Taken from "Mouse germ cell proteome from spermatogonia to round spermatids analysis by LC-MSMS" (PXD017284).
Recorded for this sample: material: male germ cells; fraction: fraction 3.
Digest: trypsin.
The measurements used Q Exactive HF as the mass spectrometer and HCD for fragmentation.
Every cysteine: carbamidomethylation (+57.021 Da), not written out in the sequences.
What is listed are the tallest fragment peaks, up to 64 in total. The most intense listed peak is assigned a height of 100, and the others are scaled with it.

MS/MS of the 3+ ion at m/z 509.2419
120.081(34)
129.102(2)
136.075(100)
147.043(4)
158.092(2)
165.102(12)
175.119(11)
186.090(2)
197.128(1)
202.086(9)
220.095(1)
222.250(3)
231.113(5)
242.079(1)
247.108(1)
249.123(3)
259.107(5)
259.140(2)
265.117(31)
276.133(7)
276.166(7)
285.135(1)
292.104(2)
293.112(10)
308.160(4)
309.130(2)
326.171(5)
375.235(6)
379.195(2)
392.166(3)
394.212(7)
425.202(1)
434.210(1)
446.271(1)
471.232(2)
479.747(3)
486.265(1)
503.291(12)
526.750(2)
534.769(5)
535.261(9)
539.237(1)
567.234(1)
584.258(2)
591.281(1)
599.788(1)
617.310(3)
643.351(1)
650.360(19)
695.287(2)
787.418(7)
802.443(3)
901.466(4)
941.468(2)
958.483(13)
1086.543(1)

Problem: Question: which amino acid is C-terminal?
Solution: Arginine (R).

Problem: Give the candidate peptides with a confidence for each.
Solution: YEFQGNHFQVTR
Assignment confidence: 99%

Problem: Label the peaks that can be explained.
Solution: 136.08 (immonium Y) | 120.08 (immonium F) | 265.12 (a(2)+) | 650.36 (y(5)+) | 958.48 (y(8)+) | 503.29 (y(4)+) | 175.12 (y(1)+) | 293.11 (b(2)+) | 535.26 (y(9)-NH3++) | 276.17 (y(2)+) | 787.42 (y(6)+) | 276.13 (int(FQ)) | 394.21 (y(6)++) | 375.24 (y(3)+) | 534.77 (y(9)-H2O++) | 901.47 (y(7)+) | 479.75 (y(8)++) | 617.31 (y(10)++) | 259.14 (y(2)-NH3+) | 941.47 (y(8)-NH3+) | 158.09 (y(1)-NH3+) | 309.13 (int(GNH)) | 471.23 (y(8)-NH3++) | 1086.54 (y(9)+) | 285.14 (int(HF)) | 486.27 (y(4)-NH3+)

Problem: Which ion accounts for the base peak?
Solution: The peak at m/z 136.075 comes from immonium Y, that is, the immonium ion of tyrosine.

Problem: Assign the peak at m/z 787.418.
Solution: m/z 787.418, ion y(6)+, the last 6 residues (HFQVTR), charge 1+.

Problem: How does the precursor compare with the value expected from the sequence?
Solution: Compared with the calculated m/z (509.2443), the error amounts to -4.7 ppm.